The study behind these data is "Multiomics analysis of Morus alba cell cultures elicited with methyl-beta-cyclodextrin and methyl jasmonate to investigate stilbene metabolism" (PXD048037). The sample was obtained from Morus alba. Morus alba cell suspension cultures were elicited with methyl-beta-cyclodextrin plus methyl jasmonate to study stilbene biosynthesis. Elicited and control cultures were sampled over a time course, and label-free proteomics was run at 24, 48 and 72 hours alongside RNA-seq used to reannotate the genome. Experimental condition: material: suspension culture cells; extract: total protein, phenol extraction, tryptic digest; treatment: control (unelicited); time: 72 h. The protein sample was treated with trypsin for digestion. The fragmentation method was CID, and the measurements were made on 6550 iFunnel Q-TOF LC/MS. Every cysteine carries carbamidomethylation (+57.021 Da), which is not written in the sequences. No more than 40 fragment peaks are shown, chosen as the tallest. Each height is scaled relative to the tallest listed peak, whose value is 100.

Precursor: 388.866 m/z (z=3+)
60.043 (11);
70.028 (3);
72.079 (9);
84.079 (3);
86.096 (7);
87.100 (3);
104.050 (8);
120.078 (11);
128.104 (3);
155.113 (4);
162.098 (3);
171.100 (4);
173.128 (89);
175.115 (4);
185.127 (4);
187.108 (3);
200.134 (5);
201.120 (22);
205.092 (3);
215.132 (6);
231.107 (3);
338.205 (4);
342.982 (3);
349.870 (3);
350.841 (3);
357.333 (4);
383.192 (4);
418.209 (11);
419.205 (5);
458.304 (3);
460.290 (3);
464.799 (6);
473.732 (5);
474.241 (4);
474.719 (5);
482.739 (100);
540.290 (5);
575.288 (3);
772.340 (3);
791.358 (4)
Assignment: SIEFMERPR - medium
Neutral mass: 1163.576 Da
Peak identities:
60.043 (11) = a1;
70.028 (3) = ?;
72.079 (9) = ?;
84.079 (3) = ?;
86.096 (7) = imm(L/I);
87.100 (3) = ?;
104.050 (8) = imm(M);
120.078 (11) = imm(F);
128.104 (3) = ?;
155.113 (4) = ?;
162.098 (3) = ?;
171.100 (4) = ?;
173.128 (89) = a2;
175.115 (4) = ?;
185.127 (4) = ?;
187.108 (3) = ?;
200.134 (5) = ?;
201.120 (22) = b2;
205.092 (3) = ?;
215.132 (6) = ?;
231.107 (3) = ?;
338.205 (4) = ?;
342.982 (3) = ?;
349.870 (3) = ?;
350.841 (3) = ?;
357.333 (4) = ?;
383.192 (4) = p-NH3+++;
418.209 (11) = y6++;
419.205 (5) = ?;
458.304 (3) = ?;
460.290 (3) = ?;
464.799 (6) = ?;
473.732 (5) = y7-H2O++;
474.241 (4) = ?;
474.719 (5) = ?;
482.739 (100) = y7++;
540.290 (5) = y4-NH3;
575.288 (3) = ?;
772.340 (3) = ?;
791.358 (4) = ?